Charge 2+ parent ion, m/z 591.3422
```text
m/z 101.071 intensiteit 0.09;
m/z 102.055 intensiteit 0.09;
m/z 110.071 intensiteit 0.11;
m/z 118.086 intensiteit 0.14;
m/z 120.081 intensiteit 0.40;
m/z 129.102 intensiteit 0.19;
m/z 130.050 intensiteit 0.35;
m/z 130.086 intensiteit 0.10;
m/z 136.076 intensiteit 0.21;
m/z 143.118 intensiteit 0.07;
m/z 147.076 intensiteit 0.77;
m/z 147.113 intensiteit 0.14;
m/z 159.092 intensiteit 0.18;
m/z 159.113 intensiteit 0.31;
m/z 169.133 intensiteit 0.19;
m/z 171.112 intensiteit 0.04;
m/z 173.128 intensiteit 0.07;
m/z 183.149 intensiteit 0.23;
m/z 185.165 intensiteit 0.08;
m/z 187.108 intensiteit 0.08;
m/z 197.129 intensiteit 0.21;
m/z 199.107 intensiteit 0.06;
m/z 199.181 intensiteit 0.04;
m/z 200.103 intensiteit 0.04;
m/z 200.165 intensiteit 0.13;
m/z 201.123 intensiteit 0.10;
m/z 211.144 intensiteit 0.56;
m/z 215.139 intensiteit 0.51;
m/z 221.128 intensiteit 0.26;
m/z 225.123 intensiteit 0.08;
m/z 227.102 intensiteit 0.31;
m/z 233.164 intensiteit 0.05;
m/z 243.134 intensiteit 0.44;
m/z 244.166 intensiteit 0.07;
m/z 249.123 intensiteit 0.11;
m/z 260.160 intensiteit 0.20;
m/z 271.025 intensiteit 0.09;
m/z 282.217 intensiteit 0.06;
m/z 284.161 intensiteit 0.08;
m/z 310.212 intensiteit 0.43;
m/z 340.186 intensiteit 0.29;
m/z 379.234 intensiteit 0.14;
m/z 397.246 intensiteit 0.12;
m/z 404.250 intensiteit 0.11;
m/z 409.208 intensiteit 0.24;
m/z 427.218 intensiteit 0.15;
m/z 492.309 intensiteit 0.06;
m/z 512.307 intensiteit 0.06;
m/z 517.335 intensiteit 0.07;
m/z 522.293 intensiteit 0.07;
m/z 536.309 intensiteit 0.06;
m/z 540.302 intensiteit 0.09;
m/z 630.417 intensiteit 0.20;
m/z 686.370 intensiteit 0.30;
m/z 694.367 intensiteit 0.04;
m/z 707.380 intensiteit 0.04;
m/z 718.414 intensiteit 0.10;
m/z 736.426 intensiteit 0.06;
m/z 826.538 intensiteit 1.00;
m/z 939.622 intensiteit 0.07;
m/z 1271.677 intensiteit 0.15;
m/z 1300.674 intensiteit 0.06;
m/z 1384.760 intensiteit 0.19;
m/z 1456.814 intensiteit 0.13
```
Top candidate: SVPLVPELSLQ, probability 99%
Molecular formula: C54H92N12O17
Matched intensity: 35%
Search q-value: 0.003
Specificity: one end was not made by the enzyme
Interpreted peaks: y1 = 147.076, y2-NH3 = 243.134, internal VPL = 310.212, y1-NH3 = 130.050, a2 = 159.113, y6 = 686.370, internal PEL = 340.186, y2 = 260.160, internal PELS = 427.218, b4-H2O = 379.234, b4 = 397.246, Q immonium = 101.071, internal PELSL = 540.302, E immonium = 102.055, b2 = 187.108, b3 = 284.161, internal PLVPE = 536.309

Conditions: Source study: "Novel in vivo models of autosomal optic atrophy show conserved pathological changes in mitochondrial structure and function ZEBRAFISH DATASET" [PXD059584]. Taxonomy: Danio rerio. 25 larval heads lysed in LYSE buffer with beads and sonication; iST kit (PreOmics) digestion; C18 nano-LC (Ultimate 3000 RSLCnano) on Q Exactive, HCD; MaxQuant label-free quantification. Recorded for this sample: material: larval heads. The proteins underwent trypsin digestion. Data acquired on Q Exactive. Multiply charged fragments may be listed at their singly charged m/z, since the data were charge-deconvoluted.